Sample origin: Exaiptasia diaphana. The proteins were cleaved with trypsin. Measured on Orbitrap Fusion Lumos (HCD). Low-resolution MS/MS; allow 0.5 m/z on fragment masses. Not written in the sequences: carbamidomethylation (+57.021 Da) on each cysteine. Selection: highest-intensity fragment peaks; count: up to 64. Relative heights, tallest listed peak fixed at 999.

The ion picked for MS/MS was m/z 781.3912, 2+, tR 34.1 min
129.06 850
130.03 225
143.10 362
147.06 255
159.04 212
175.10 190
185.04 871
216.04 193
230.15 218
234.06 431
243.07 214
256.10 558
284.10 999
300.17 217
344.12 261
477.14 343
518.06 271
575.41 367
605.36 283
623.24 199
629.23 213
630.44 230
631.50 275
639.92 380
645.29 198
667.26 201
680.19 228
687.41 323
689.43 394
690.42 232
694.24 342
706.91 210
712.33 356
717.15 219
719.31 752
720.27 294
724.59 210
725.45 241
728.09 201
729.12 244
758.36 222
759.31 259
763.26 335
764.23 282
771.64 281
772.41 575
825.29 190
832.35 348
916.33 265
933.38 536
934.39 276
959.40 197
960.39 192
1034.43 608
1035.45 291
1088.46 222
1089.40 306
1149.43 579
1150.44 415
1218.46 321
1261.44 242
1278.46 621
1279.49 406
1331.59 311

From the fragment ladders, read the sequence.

Charge 2+ and m/z 781.3912 put the neutral mass of the precursor at 1560.768 Da.

y series read C-terminus first; origin at water plus a proton (19.018):
y1 147.06: +128.04 = K/Q
y2 234.06: +87.00 = S
y4 477.14: +243.08 = a gap consistent with D + K/Q, or E + N, or G + W, or R + S
y5 605.36: +128.22 = K/Q
y6 719.31: +113.95 = N
y7 832.35: +113.04 = L/I
y8 933.38: +101.03 = T
y9 1034.43: +101.05 = T
y10 1149.43: +115.00 = D
y11 1278.46: +129.03 = E
What remains between the final y ion and the whole peptide (MH+)? 283.32 = a gap consistent with P + W

Reading from the N-terminal end, the b series starts at a proton (1.007):
b2 185.04: +184.03 = a gap consistent with A + L/I, or P + S
b3 284.10: +99.06 = V
b 629.23: +345.13 = a gap (residues unknown)

The steps fix (184.03 Da)VEDTTLN(K/Q)(243.08 Da)S(K/Q), where a mass stands for residues that they leave open. Read L as L or I.

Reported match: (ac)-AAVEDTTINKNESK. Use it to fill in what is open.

(ac)-AA weighs 184.085, for the gap of 184.03.
NE weighs 243.086, for the gap of 243.08.
The whole peptide comes to 1560.763 Da, against 1560.768 measured.

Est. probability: 0.99
Peaks accounted for: 147.06 -> y1, 234.06 -> y2, 477.14 -> y4, 605.36 -> y5, 719.31 -> y6, 832.35 -> y7, 933.38 -> y8, 1034.43 -> y9, 1149.43 -> y10, 575.41 -> y10++, 1278.46 -> y11, 639.92 -> y11++, 689.43 -> y12++, 185.04 -> b2, 284.10 -> b3, 629.23 -> b6, 129.06 -> y1-H2O, 216.04 -> y2-H2O, 916.33 -> y8-NH3, 1261.44 -> y11-NH3, 825.29 -> b8-H2O, 256.10 -> a3, 772.41 -> p-H2O++, 720.27 -> y6 iso1, 934.39 -> y8 iso1, 1035.45 -> y9 iso1, 1150.44 -> y10 iso1, 1279.49 -> y11 iso1